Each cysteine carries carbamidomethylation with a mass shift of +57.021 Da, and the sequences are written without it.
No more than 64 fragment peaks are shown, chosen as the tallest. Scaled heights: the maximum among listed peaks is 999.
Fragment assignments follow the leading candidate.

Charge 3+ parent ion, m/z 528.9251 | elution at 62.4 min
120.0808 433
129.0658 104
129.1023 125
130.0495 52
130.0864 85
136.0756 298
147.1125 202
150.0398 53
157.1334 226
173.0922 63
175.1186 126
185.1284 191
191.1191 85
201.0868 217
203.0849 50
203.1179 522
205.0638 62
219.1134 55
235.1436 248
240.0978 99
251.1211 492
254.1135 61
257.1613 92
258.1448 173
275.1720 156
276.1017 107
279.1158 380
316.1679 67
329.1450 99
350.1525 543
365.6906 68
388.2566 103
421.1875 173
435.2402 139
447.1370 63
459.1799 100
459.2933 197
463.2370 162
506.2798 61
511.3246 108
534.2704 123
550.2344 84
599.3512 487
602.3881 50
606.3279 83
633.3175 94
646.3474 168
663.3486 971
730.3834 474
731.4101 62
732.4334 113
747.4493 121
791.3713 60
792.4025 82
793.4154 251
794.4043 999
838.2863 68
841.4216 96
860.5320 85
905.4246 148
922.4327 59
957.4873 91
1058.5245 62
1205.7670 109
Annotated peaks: immonium F = 120.0808, y1-H2O = 129.1023, y1-NH3 = 130.0864, y1 = 147.1125, int AI-CO = 157.1334, int AE-CO = 173.0922, int AI = 185.1284, int AE = 201.0868, int MA = 203.0849, int GM[Oxidation] = 205.0638, a2 = 251.1211, y2-H2O = 257.1613, y2-NH3 = 258.1448, y2 = 275.1720, int GM[Oxidation]A = 276.1017, b2 = 279.1158, int MAI = 316.1679, int AEQ = 329.1450, b3 = 350.1525, y3 = 388.2566, a4 = 435.2402, y4 = 459.2933, b4 = 463.2370, a5 = 506.2798, b5 = 534.2704, y6-CH4SO = 599.3512, y5 = 606.3279, y6 = 663.3486, b7 = 791.3713, y8-NH3 = 905.4246, y10-CH4SO = 1058.5245
Sequence: FMAIAEQMGM[Oxidation]ALQK
ID confidence: confident, 99%
Other candidates: none close
Mods: oxidation on M10; Monoisotopic mass: 1583.7510 Da; Precursor mass error: +1.6 ppm; Species: Sordaria macrospora; Residues the ladder does not order: F1-M2, E6-Q7

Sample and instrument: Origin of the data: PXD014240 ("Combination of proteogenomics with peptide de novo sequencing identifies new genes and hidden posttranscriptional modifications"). The sample is from Sordaria macrospora. Sample conditions: strain: R19027 (wild type); genotype: wild type; genome: PRJNA391581; material: mycelium; time: 7 days; medium: BMM liquid medium; method: trypsin digestion, pH 8. Protease: trypsin.